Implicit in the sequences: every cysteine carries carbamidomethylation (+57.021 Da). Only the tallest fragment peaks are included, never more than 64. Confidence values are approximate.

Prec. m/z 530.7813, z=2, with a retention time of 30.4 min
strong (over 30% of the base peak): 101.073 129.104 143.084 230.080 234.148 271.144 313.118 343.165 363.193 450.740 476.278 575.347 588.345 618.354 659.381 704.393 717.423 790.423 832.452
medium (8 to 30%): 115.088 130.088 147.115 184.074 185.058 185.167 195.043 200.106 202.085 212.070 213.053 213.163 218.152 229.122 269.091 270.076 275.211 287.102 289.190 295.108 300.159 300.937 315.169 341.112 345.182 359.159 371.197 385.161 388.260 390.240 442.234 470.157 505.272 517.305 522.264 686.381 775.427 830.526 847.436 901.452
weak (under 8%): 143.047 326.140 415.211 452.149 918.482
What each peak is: immonium Q (101.073), a(2) (115.088), y(1)-H2O (129.104), y(1)-NH3 (130.088), b(2) (143.084), y(1) (147.115), y(2) (218.152), b(3) (271.144), y(3) (289.190), int. AEV (300.159), int. AAEV (371.197), b(4)-NH3 (385.161), y(4) (388.260), y(9)-H2O(2+) (450.740), y(5) (517.305), y(6) (588.345), y(7) (659.381), y(8) (790.423), y(9)-NH3 (901.452), y(9) (918.482)
Interpretation: AAQMAAEVAAK (0.99)
PTMs: none
Precursor mass error: +9.2 ppm
Backbone bonds with an ion: 9 of 10
Source protein: Small ribosomal subunit protein uS11 (rpsK, A0A2R7ZU41)
Residues: 62-72
Protein's organism: Carnobacterium divergens
Precursor neutral mass: 1059.548 Da

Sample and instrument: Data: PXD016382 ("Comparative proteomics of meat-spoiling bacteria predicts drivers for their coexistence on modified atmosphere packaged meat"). The digest was prepared with trypsin. Mass spectrometer: Q Exactive HF-X. Fragmentation method: HCD.